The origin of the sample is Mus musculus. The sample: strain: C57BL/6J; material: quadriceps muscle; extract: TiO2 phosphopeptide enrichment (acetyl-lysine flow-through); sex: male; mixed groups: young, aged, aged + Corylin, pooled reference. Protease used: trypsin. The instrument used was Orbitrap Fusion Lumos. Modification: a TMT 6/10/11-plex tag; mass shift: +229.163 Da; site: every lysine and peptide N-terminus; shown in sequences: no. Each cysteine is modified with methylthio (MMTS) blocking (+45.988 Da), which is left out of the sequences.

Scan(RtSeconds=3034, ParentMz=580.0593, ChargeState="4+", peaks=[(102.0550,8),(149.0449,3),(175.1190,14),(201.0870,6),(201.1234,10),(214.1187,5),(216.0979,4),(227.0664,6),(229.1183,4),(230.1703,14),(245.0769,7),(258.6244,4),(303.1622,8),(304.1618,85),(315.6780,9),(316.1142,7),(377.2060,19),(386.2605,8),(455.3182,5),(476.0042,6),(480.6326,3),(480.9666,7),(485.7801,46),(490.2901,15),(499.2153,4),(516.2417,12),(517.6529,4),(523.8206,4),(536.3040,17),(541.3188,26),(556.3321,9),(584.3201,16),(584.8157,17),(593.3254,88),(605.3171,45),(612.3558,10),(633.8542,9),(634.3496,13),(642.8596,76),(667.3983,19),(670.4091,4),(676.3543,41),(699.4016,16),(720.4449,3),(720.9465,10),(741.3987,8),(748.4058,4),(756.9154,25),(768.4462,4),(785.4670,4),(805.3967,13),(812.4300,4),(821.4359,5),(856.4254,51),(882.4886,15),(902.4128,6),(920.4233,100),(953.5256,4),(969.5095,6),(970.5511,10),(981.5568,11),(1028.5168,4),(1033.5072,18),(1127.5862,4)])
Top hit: M[Oxidation]LDAEDIVNTPKPDER
Confidence: 99%
Next best: -
Cleavages seen: 13 of 15
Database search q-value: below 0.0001
Protein: Alpha-actinin-2 (Actn2, Q9JI91)
Observed mass: 2316.208 Da
Residues whose order the peaks leave open: P11-K12, P13-D14
Fragment assignments:
102.0550  Imm-E
175.1190  y1
201.0870  internal-AE
201.1234  internal-LD-CO
214.1187  internal-VN
216.0979  internal-NT
227.0664  internal-ED-H2O
229.1183  internal-LD
230.1703  cleaved tag
245.0769  internal-ED
258.6244  y4++
304.1618  y2
316.1142  internal-DAE
377.2060  b1
455.3182  internal-PK
485.7801  y6++
490.2901  b2
499.2153  y4-NH3
516.2417  y4
536.3040  y7++
541.3188  b3-CH4SO
584.3201  y8-H2O++
584.8157  y8-NH3++
593.3254  y8++
605.3171  b3
612.3558  b4-CH4SO
633.8542  y9-H2O++
634.3496  y9-NH3++
642.8596  y9++
667.3983  internal-PKPD
670.4091  internal-NTPK
676.3543  b4
699.4016  y10++
741.3987  b5-CH4SO
748.4058  y11-NH3++
756.9154  y11++
805.3967  b5
812.4300  y12-H2O++
821.4359  y12++
856.4254  b6-CH4SO
902.4128  b6-H2O
920.4233  b6
953.5256  y6-NH3
969.5095  b7-CH4SO
970.5511  y6
1033.5072  b7